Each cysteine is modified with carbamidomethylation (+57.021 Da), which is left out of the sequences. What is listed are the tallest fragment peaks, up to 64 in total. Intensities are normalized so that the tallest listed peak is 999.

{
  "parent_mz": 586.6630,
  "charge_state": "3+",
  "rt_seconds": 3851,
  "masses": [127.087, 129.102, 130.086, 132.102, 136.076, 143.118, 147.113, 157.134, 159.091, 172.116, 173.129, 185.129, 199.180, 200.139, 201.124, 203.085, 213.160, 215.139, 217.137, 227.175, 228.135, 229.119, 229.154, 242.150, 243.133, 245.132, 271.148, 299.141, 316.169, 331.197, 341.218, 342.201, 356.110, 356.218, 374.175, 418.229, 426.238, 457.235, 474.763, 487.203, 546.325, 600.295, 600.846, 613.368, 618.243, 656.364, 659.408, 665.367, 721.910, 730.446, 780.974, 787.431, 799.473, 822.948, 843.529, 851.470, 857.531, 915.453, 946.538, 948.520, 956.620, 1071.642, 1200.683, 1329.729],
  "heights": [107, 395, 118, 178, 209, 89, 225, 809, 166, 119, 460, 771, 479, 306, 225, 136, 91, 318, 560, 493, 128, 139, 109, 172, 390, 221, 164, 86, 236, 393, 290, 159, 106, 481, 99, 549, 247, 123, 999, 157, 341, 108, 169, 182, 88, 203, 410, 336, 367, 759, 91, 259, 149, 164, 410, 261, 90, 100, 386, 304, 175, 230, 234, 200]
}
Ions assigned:
y1 147.113
y3 331.197
y4 418.229
y5 546.325
y6 659.408
y7 730.446
y8 843.529
y9 956.620
y10 1071.642
y11 1200.683
y11(2+) 600.846
y12 1329.729
y12(2+) 665.367
y13(2+) 721.910
y14(2+) 787.431
y15(2+) 822.948
b2 185.129
b3 316.169
b8 915.453
y1-18 129.102
y1-17 130.086
y12-18(2+) 656.364
a2 157.134
int. LL-28 199.180
int. DL-28 201.124
int. AM 203.085
int. LE-28 215.139
int. ML-28 217.137
int. LL 227.175
int. DL 229.119
int. LE 243.133
int. ML 245.132
int. DLL 342.201
int. MLE 374.175
int. LEED 487.203
Peptide: LAMLEEDLLALKSPSK - firm, 99%
Mass error: +1.5 ppm; Share of listed intensity explained: 64%; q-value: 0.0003; Precursor neutral mass: 1756.967 Da; Order taken from the database: P14-S15

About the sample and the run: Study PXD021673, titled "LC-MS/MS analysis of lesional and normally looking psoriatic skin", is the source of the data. The sample originates from Homo sapiens. Recorded for this sample: material: healthy skin; clinical group: healthy volunteer. Protein cleavage by trypsin. Peptides were fragmented with HCD and the spectra were recorded on Q Exactive.